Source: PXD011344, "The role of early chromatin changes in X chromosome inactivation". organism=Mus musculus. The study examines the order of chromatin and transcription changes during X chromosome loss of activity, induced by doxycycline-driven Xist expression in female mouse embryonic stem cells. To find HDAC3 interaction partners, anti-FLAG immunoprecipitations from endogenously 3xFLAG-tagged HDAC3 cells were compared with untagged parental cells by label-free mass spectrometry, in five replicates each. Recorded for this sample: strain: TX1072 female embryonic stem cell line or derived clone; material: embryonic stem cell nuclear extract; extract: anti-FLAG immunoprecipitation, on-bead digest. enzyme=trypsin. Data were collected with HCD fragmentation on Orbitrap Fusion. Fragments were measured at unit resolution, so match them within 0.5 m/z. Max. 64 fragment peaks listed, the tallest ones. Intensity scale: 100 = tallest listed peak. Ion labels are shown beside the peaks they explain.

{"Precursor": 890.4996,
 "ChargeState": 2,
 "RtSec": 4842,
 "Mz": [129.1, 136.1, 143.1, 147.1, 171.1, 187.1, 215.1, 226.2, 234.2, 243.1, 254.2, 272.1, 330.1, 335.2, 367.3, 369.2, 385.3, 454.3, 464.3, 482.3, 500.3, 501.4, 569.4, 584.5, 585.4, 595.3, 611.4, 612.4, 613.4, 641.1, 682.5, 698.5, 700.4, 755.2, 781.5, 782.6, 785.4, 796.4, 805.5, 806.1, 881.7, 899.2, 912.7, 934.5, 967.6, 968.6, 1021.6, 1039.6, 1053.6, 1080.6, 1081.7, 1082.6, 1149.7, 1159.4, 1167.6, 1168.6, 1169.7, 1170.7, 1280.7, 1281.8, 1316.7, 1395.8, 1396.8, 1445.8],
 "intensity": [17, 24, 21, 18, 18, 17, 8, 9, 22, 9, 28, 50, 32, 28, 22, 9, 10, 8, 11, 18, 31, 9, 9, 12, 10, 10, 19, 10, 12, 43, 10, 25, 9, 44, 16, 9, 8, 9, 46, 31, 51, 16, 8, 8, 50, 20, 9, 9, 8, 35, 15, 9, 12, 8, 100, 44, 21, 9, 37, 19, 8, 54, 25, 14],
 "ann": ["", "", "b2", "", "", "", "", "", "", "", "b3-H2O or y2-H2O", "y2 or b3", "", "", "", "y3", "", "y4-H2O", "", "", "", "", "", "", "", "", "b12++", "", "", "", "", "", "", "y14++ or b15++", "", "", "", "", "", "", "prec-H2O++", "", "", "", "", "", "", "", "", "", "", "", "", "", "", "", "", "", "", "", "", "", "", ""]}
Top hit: AAEALALKLSRPSCPPR
Estimated confidence: 85%
Next best: something unlisted [15%]
Modified residues: none | Chemical formula: C77H134N24O22S | Calculated monoisotopic mass: 1778.9825 Da | Intensity explained: 17% | Bonds covered: 3 of 16 | Protein match: DBF4-type zinc finger-containing protein 2 homolog (Zdbf2, Q5SS00) | Protein's organism: Mus musculus